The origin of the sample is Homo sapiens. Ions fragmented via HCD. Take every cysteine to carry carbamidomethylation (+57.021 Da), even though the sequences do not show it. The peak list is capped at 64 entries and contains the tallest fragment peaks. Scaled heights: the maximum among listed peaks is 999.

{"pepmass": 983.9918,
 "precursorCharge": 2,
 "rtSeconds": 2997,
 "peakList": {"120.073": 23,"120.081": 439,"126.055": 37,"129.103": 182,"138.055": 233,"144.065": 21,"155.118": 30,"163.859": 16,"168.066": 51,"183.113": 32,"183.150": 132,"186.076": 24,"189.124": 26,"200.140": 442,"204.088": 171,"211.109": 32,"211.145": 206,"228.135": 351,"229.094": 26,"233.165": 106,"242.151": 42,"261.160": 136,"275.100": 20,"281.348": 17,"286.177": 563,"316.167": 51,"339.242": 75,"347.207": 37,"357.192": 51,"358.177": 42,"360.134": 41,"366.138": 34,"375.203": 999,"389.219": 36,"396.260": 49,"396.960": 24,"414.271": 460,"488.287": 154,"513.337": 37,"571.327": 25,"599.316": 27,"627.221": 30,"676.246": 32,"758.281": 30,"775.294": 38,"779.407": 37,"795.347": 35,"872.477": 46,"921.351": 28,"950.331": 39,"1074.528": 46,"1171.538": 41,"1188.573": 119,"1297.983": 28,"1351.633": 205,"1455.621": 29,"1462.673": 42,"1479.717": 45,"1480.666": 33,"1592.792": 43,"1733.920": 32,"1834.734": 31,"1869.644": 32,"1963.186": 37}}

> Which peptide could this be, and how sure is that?
NLFLQYNSDNNMVKPLG
Certainty: very high, 99%

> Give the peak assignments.
120.081: imm. F
183.150: PL-CO internal
189.124: y2
200.140: a2
211.109: b2-NH3
211.145: PL internal
228.135: b2
229.094: NN internal
233.165: LF-CO internal
242.151: LQ internal
261.160: LF internal
286.177: y3
339.242: KPL internal
347.207: a3
357.192: b3-H2O
358.177: b3-NH3
360.134: NNM internal
375.203: b3
389.219: FLQ internal
396.260: y4-H2O
414.271: y4
488.287: b4
513.337: y5
599.316: b5-NH3
779.407: b6
872.477: y8
1074.528: y10
1171.538: y11-NH3
1188.573: y11
1351.633: y12
1462.673: y13-NH3
1592.792: y14

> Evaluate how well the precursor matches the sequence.
Calculation gives m/z 983.9882, hence an error of +3.7 ppm.

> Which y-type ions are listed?
y2, y3, y4, y5, y8, y10, y11, y12 and y14.

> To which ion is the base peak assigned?
At m/z 375.203: b3, corresponding to the first 3 residues (NLF), charge 1+.

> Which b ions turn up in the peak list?
b2, b3, b4 and b6.